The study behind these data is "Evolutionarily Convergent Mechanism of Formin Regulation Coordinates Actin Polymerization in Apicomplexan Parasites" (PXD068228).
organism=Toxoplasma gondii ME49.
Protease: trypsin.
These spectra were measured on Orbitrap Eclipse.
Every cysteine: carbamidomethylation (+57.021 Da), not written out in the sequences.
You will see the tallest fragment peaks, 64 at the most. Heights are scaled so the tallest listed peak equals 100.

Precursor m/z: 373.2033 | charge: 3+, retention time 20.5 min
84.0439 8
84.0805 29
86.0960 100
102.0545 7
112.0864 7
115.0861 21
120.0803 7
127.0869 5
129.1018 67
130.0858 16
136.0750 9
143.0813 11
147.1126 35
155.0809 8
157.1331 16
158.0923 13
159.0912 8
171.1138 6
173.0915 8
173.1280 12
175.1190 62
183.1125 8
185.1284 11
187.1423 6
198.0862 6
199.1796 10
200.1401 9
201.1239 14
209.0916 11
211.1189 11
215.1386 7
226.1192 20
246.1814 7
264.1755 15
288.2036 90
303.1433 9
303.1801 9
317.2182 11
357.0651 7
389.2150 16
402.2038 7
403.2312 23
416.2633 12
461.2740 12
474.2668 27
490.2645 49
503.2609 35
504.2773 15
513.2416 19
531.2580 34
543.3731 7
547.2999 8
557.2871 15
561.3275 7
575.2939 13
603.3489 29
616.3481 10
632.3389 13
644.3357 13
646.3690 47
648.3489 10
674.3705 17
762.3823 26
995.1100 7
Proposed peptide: ARESSLADLR [secure]
PTMs: none; Precursor mass error: -0.6 ppm; Explained intensity: 38%; Backbone bonds with an ion: 5 of 9; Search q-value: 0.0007; Observed mass: 1116.588 Da
Peak labels:
- 84.04: immonium E-H2O
- 86.10: immonium L/I
- 102.05: immonium E
- 112.09: immonium R-NH3
- 158.09: y1-NH3
- 175.12: y1
- 211.12: b2-NH3
- 288.20: y2
- 403.23: y3
- 474.27: y4
- 503.26: a5
- 513.24: b5-H2O
- 531.26: b5
- 644.34: b6